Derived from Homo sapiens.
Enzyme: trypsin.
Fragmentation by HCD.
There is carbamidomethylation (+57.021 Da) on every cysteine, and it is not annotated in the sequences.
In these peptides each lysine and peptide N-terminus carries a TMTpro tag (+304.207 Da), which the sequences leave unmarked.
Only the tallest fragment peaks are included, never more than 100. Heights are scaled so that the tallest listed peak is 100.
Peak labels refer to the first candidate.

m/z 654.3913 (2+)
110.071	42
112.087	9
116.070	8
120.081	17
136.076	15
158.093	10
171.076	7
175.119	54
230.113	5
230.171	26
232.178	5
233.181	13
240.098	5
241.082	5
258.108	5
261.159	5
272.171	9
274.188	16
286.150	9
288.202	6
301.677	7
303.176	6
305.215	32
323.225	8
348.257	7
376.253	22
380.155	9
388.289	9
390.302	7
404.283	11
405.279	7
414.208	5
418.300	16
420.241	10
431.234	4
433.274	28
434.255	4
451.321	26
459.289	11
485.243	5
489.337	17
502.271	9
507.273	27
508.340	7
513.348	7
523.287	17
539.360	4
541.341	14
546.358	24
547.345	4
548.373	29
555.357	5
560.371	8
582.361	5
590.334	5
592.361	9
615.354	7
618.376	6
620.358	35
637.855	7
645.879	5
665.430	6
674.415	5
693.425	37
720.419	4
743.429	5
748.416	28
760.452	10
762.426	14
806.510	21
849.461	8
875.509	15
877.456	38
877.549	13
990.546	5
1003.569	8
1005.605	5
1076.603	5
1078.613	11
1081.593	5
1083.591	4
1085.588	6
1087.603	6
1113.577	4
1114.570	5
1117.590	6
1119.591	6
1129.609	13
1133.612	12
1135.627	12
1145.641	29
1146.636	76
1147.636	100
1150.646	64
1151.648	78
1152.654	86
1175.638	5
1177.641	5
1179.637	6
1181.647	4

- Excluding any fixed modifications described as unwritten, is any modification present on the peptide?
  No, there is none to report.

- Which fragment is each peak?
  {"112.087": "imm. R-NH3", "120.081": "imm. F", "158.093": "y_1-NH3", "175.119": "y_1", "286.150": "y_2-NH3", "303.176": "y_2", "305.215": "whole tag", "405.279": "a_1", "414.208": "y_3-NH3", "431.234": "y_3", "433.274": "b_1", "485.243": "y_4-NH3", "502.271": "y_4", "546.358": "b_2", "615.354": "y_5", "645.879": "parent-NH3++", "665.430": "a_3", "693.425": "b_3", "762.426": "y_6", "806.510": "b_4", "875.509": "y_7", "877.549": "b_5", "1005.605": "b_6"}

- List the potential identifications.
  #1 QLFLAQQR (confidence 0.99)

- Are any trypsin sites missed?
  Missed sites: 0.

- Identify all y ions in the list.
  y1, y2, y3, y4, y5, y6 and y7.

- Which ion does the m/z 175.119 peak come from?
  m/z 175.119 represents y_1, namely the last residue (R), charge 1+.

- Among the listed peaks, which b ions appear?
  b1, b2, b3, b4, b5 and b6.